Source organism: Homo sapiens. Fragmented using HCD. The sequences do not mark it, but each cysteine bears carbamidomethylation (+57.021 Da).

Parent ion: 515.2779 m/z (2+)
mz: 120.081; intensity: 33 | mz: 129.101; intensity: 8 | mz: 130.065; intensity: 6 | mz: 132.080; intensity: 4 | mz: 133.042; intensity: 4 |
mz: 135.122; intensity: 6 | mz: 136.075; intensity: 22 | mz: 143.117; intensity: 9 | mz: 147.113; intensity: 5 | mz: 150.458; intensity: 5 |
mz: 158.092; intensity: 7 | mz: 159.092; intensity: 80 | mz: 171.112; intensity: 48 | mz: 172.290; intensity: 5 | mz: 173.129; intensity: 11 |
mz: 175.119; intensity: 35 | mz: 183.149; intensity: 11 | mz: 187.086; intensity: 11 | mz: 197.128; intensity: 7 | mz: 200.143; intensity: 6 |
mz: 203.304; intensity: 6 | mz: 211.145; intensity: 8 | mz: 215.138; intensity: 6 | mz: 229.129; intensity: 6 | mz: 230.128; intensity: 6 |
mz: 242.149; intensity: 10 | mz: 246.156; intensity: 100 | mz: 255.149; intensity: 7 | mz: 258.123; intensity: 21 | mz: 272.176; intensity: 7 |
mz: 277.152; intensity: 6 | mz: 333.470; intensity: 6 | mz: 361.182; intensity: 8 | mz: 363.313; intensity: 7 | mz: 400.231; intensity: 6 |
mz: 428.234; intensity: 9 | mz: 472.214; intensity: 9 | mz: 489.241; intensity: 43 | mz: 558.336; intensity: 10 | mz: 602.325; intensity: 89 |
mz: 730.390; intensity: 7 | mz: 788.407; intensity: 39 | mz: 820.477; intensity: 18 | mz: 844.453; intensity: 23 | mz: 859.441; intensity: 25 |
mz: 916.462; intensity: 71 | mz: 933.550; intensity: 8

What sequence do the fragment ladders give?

The precursor m/z of 515.2779 at charge 2+ translates to a neutral mass of 1028.541 Da.

Reading from the C-terminal end, the y series starts at water plus a proton (19.018):
y1 175.119: +156.101 = R
y2 246.156: +71.037 = A
y3 361.182: +115.026 = D
y4 489.241: +128.059 = Q
y5 602.325: +113.084 = L/I
y6 788.407: +186.082 = W
y7 859.441: +71.034 = A
y8 916.462: +57.021 = G
Difference between MH+ and the last y ion: 113.09 = L/I

b ions read from the N-terminal end; the starting point is a proton (1.007):
b2 171.112: +170.105 = a mass that would fit A + V, or G + L/I
b3 242.149: +71.037 = A
b4 428.234: +186.085 = W

Match: LGAWLQDAR, calculated mass 1028.540 Da. The mass differences alone cannot distinguish L from I.

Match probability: 0.99
Interpreted peaks: y2 = 246.156, y5 = 602.325, immonium W = 159.092, y8 = 916.462, b2 = 171.112, y4 = 489.241, y6 = 788.407, y1 = 175.119, y7 = 859.441, int AW = 258.123, b3 = 242.149, b4 = 428.234, y4-NH3 = 472.214, a2 = 143.117, y3 = 361.182, y1-NH3 = 158.092, int AW-CO = 230.128, y2-NH3 = 229.129, a4 = 400.231